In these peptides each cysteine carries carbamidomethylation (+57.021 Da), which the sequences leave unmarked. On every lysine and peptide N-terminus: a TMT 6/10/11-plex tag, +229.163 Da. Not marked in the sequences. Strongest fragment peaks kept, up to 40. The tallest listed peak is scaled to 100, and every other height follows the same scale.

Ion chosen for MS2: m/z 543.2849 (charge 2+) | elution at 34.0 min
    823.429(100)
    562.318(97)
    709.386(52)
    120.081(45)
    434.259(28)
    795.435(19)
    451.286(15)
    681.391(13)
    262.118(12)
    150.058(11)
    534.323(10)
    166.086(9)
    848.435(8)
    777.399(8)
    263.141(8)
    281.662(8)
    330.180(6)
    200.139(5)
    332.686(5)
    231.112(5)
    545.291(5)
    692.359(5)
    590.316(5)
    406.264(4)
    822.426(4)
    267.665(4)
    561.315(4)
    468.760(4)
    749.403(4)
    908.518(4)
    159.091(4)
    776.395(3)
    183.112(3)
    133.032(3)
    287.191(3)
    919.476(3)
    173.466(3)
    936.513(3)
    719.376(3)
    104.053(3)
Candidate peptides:
- GFQFNIM (confidence 0.99)
Elemental formula: C48[13C]4H77N10[15N]O12S | Mass error: -2.4 ppm | Matched intensity: 78% | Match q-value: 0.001 | Protein: Putative GTP binding protein (CTHT_0001700, G0RZ49) | Location: 32-38 | Protein's organism: Chaetomium thermophilum | Measured neutral mass: 1084.555 Da | Termini: one end was not made by the enzyme | Order not fixed by the main ion series: none
Annotation:
m/z 150.058: y1
m/z 263.141: y2
m/z 287.191: b1
m/z 434.259: b2
m/z 562.318: b3
m/z 709.386: b4
m/z 823.429: b5
m/z 936.513: b6
m/z 545.291: b3-NH3
m/z 692.359: b4-NH3
m/z 406.264: a2
m/z 534.323: a3
m/z 681.391: a4
m/z 795.435: a5
m/z 908.518: a6
m/z 262.118: int FN
m/z 104.053: M immonium
m/z 120.081: F immonium

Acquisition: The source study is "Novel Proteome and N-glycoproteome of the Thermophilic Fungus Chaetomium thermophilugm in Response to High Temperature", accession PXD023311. Material from Thermochaetoides thermophila was analysed. The sample: strain: CGMCC 3.17990; material: mycelium; medium: CCM medium; time: 3 days growth; temperature: 30, 50 and 55 °C mixed in one TMT set; fraction: 2. Digested with trypsin. Spectra were recorded on Q Exactive Plus using HCD fragmentation.